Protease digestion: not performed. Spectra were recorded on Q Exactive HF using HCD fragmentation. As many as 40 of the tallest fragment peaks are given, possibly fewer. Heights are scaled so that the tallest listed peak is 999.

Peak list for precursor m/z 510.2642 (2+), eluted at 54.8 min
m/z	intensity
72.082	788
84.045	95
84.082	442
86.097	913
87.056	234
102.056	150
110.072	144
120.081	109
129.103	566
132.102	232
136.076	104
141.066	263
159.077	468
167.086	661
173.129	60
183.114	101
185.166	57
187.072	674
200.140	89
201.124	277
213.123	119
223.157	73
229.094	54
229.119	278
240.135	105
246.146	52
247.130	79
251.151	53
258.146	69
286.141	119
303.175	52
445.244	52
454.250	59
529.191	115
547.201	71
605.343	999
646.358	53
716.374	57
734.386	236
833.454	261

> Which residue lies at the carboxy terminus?
Leucine or isoleucine (L/I).

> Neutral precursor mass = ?
Subtract 1.00728 from the m/z and multiply the result by 2: 1018.514 Da.

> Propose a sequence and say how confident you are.
GEVEPRGYL 99%

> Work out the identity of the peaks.
- y1, 132.102
- y5, 605.343
- y5^2+, 303.175
- y6, 734.386
- y7, 833.454
- b2, 187.072
- b3, 286.141
- y6-H2O, 716.374
- a2, 159.077
- a3, 258.146
- internal EV-CO, 201.124
- internal EV, 229.119
- imm(V), 72.082
- imm(E-H2O), 84.045
- imm(L/I), 86.097
- imm(E), 102.056
- imm(Y), 136.076

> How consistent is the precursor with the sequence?
Calculation gives m/z 510.2615, hence an error of +5.4 ppm.